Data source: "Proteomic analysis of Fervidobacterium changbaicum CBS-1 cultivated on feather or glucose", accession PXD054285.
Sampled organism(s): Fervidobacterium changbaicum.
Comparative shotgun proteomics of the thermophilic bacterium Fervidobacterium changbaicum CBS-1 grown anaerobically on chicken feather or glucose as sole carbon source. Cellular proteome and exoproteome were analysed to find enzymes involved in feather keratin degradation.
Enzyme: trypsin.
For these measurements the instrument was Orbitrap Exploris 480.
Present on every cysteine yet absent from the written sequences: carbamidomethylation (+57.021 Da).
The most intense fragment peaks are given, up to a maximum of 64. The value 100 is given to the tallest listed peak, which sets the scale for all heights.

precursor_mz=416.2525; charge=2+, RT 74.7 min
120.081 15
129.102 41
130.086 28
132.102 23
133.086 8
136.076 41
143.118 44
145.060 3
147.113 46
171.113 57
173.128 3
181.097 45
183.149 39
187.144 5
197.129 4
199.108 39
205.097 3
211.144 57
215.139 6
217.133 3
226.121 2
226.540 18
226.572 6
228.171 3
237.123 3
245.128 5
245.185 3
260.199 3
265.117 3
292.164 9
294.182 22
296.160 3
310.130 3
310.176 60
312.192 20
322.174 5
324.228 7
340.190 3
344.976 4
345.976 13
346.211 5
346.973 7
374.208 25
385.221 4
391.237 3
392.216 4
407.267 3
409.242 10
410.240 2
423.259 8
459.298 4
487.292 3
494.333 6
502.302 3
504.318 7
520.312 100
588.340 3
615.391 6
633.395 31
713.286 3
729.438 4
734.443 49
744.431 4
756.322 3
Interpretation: PTLPLYK (confidence 99%)
Mods: none
Precursor error: +0.3 ppm
Explained intensity: 76%
Cleavages seen: 6 of 6
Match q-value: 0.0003
From protein: ABC transporter substrate-binding protein (CBS1_09695, A0ABX5QTY2)
Location: 412-418
Taxon: Fervidobacterium changbaicum
Precursor neutral mass: 830.490 Da
Termini: one end was not made by the enzyme
Fragment assignments: y4 520.312, y2 310.176, int(LP) 211.144, a2 171.113, y6 734.443, y1 147.113, b2-H2O 181.097, Imm-Y 136.076, y1-H2O 129.102, b2 199.108, int(LP-CO) 183.149, y5 633.395, y1-NH3 130.086, int(PLY) 374.208, b3-H2O 294.182, b3 312.192, b4 409.242, y2-H2O 292.164, y3 423.259, b5-H2O 504.318, int(LPL) 324.228, int(TL) 215.139, int(TL-CO) 187.144, int(TL-H2O) 197.129, y4-H2O 502.302, b4-H2O 391.237, int(LPLY) 487.292